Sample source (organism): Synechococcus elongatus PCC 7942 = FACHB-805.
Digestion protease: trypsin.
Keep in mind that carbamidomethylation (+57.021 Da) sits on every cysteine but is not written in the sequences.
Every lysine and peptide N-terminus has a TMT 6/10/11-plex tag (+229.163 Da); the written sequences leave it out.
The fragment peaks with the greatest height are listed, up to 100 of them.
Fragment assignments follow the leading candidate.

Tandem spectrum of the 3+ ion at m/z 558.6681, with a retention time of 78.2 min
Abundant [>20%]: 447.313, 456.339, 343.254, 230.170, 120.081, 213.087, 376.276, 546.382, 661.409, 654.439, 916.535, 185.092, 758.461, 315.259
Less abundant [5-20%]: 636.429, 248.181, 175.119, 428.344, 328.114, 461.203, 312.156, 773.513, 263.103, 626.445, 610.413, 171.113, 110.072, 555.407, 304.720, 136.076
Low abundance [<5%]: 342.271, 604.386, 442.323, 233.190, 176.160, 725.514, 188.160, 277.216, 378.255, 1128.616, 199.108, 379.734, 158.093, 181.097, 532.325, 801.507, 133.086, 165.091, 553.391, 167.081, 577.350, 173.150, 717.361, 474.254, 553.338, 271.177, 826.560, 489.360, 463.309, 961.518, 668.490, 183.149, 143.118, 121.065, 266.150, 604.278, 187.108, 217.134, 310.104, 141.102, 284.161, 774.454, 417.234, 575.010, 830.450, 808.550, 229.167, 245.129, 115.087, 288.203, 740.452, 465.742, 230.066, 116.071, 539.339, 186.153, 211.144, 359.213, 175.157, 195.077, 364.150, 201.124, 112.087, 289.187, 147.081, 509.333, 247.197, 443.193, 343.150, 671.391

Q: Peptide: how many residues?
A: Its length is 11 residues.

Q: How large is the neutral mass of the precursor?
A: The m/z less the proton mass (1.00728), all multiplied by 3, is 1672.982 Da.

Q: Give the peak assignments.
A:
| m/z | ion |
|---|---|
| 376.28 | y1 |
| 447.31 | y2 |
| 546.38 | y3 |
| 661.41 | y4 |
| 758.46 | y5 |
| 379.73 | y5++ |
| 343.25 | b1 |
| 456.34 | b2 |
| 553.39 | b3 |
| 654.44 | b4 |
| 801.51 | b5 |
| 916.54 | b6 |
| 1128.62 | b8 |
| 740.45 | y5-H2O |
| 636.43 | b4-H2O |
| 315.26 | a1 |
| 428.34 | a2 |
| 626.45 | a4 |
| 773.51 | a5 |
| 143.12 | int. VA-CO |
| 171.11 | int. VA |
| 181.10 | int. PT-H2O |
| 183.15 | int. LP-CO |
| 185.09 | int. DP-CO |
| 199.11 | int. PT |
| 211.14 | int. LP |
| 213.09 | int. DP |
| 263.10 | int. FD |
| 312.16 | int. PDV |
| 328.11 | int. DPD |
| 364.15 | int. TFD |
| 461.20 | int. PTFD |
| 120.08 | imm F |
| 230.17 | intact tag |

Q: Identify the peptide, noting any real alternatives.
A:
- LLPTFDPDVAK	firm

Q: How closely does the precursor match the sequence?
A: The calculated m/z comes out at 558.6675, for an error of +1.1 ppm.

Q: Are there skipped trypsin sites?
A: It has none.